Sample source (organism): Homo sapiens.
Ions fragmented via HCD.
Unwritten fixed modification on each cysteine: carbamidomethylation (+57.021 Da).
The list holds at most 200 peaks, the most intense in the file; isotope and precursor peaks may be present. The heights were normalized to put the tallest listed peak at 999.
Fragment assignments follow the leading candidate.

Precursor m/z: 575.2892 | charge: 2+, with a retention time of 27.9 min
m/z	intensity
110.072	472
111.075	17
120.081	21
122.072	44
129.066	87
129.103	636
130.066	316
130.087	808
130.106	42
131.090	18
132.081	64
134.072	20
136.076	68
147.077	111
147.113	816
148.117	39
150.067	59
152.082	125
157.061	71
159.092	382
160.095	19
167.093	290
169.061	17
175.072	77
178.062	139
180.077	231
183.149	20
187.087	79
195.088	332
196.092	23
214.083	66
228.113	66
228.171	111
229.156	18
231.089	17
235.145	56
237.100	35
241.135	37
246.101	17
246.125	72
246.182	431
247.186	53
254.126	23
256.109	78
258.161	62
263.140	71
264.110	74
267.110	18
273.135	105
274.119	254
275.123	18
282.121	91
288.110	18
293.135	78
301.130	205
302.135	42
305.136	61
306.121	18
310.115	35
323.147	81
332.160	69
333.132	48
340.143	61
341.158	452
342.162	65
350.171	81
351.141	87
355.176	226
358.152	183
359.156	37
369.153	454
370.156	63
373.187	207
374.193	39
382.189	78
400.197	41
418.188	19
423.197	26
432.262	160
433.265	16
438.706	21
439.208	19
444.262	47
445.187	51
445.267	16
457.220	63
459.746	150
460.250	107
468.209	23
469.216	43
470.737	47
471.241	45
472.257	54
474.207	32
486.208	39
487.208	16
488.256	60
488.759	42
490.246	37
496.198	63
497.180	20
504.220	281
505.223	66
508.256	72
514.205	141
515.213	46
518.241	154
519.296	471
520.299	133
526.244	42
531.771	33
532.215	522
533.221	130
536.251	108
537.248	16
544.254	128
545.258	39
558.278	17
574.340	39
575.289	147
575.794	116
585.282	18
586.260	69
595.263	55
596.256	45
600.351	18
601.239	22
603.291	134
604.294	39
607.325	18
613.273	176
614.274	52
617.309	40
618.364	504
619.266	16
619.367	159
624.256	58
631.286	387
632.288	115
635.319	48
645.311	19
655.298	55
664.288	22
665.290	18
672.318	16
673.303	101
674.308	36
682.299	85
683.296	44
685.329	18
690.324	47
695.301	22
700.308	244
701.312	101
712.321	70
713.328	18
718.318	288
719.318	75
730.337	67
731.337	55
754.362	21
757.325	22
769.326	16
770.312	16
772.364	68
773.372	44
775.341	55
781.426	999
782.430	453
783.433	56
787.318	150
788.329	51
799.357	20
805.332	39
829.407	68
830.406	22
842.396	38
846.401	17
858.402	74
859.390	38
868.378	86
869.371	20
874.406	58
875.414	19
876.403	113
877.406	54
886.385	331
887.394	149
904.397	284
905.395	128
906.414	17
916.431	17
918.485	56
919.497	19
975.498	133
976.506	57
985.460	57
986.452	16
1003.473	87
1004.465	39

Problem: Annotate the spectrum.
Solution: [(110.07, "imm. H"), (111.08, "imm. H M+1"), (129.10, "y1-H2O+"), (130.09, "y1-NH3+"), (130.11, "y1-H2O+ M+1"), (131.09, "y1-NH3+ M+1"), (136.08, "imm. Y"), (147.08, "a2+"), (147.11, "y1+"), (148.12, "y1+ M+1"), (157.06, "b2-H2O+"), (159.09, "imm. W"), (160.10, "imm. W M+1"), (167.09, "internal-GH-CO"), (175.07, "b2+"), (195.09, "internal-GH"), (196.09, "internal-GH M+1"), (214.08, "b3-H2O+"), (228.17, "y2-H2O+"), (229.16, "y2-NH3+"), (235.15, "internal-YV-CO"), (246.13, "internal-SW-CO"), (246.18, "y2+"), (247.19, "y2+ M+1"), (256.11, "internal-SW-H2O"), (263.14, "internal-YV"), (264.11, "internal-SGH-H2O"), (273.14, "internal-HY-CO"), (274.12, "internal-SW"), (275.12, "internal-SW M+1"), (282.12, "internal-SGH"), (301.13, "internal-HY"), (302.14, "internal-HY M+1"), (332.16, "internal-YVS-H2O"), (341.16, "a4+"), (342.16, "a4+ M+1"), (350.17, "internal-YVS"), (351.14, "b4-H2O+"), (355.18, "internal-VSW-H2O"), (358.15, "internal-GHY"), (359.16, "internal-GHY M+1"), (369.15, "b4+"), (370.16, "b4+ M+1"), (373.19, "internal-VSW"), (374.19, "internal-VSW M+1"), (400.20, "internal-HYV"), (432.26, "y3+"), (433.27, "y3+ M+1"), (445.19, "internal-SGHY"), (457.22, "internal-GHYV"), (459.75, "y7++"), (460.25, "y7++ M+1"), (472.26, "internal-VSWV"), (488.26, "y8++"), (488.76, "y8++ M+1"), (504.22, "a5+"), (505.22, "a5+ M+1"), (514.21, "b5-H2O+"), (519.30, "y4+"), (520.30, "y4+ M+1"), (531.77, "y9++"), (532.22, "b5+"), (533.22, "b5+ M+1"), (536.25, "internal-YVSW"), (575.29, "precursor++"), (575.79, "precursor++ M+1"), (600.35, "y5-H2O+"), (603.29, "a6+"), (604.29, "a6+ M+1"), (613.27, "b6-H2O+"), (614.27, "b6-H2O+ M+1"), (618.36, "y5+"), (619.37, "y5+ M+1"), (631.29, "b6+"), (632.29, "b6+ M+1"), (690.32, "a7+"), (700.31, "b7-H2O+"), (701.31, "b7-H2O+ M+1"), (718.32, "b7+"), (719.32, "b7+ M+1"), (781.43, "y6+"), (782.43, "y6+ M+1"), (783.43, "y6+ M+2"), (876.40, "a8+"), (877.41, "a8+ M+1"), (886.39, "b8-H2O+"), (887.39, "b8-H2O+ M+1"), (904.40, "b8+"), (905.40, "b8+ M+1"), (918.49, "y7+"), (919.50, "y7+ M+1"), (985.46, "b9-H2O+"), (1003.47, "b9+")]

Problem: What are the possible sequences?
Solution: SSGHYVSWVK
Confidence: secure, 99%

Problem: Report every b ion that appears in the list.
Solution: b2, b4, b5, b6, b7, b8 and b9.

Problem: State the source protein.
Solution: Ubiquitin carboxyl-terminal hydrolase 14 (USP14, P54578), residues 432 to 441.

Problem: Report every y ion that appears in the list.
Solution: y1, y2, y3, y4, y5, y6, y7, y8 and y9.

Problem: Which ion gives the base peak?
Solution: m/z 781.426 represents y6+, namely the last 6 residues (YVSWVK), charge 1+.